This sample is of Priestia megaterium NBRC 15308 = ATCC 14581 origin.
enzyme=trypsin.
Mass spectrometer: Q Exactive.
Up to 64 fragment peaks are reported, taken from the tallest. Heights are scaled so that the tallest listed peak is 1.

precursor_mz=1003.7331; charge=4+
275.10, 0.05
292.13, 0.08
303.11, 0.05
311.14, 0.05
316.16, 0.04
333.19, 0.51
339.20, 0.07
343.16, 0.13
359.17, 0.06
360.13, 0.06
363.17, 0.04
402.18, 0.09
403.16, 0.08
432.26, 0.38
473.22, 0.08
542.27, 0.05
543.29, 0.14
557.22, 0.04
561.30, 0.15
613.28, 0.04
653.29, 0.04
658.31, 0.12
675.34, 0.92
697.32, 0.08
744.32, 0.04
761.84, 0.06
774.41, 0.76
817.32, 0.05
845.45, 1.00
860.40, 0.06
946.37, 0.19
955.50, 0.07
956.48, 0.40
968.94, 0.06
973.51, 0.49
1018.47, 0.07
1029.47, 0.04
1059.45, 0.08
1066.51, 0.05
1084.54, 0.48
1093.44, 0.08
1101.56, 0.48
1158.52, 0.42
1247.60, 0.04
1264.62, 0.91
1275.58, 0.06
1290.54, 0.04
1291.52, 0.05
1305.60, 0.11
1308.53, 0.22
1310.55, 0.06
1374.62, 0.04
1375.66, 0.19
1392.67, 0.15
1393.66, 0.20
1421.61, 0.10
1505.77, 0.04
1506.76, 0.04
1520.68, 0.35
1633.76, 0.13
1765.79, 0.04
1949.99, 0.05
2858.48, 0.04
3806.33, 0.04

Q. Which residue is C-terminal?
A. Arginine, symbol R.

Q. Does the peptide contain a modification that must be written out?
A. None to report.

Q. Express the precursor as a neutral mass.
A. A neutral mass of 4010.903 Da follows from (m/z − 1.00728) × 4.

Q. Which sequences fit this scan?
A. VIGDNMNREEFSQLMGNVLNMNLQYQQAVNEVTGR, very high, 99%

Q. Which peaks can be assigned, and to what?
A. 292.13 int(QY), 303.11 int(MGN), 316.16 y3-NH3, 333.19 y3, 343.16 int(VNE), 359.17 int(LNM), 360.13 int(NMN), 363.17 int(FSQ), 402.18 int(MGNV), 432.26 y4, 473.22 int(LNMN), 542.27 y10-H2O 2+, 543.29 y5-H2O, 561.30 y5, 653.29 b11 2+, 658.31 y6-NH3, 675.34 y6, 774.41 y7, 845.45 y8, 955.50 y9-H2O, 956.48 y9-NH3, 973.51 y9, 1029.47 b9, 1084.54 y10-NH3, 1101.56 y10, 1158.52 b10, 1247.60 y11-NH3, 1264.62 y11, 1305.60 b11, 1374.62 b12-H2O, 1375.66 y12-NH3, 1392.67 y12, 1505.77 y13, 1520.68 b13, 1633.76 b14